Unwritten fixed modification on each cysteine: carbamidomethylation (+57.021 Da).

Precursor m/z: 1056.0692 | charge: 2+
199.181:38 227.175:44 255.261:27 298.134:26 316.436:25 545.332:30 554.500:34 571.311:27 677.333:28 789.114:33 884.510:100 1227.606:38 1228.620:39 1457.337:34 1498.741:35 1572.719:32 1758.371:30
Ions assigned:
199.18: a2
227.18: b2
545.33: y5
884.51: b9
1227.61: b12
1228.62: b12 isotope
Candidate sequences:
  LITDVAATVNNDPEIGDLLK | possible

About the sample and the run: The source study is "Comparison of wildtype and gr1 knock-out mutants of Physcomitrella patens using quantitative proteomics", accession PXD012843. Species: Physcomitrium patens. The proteins underwent trypsin digestion. The fragmentation method was HCD, and the measurements were made on Q Exactive.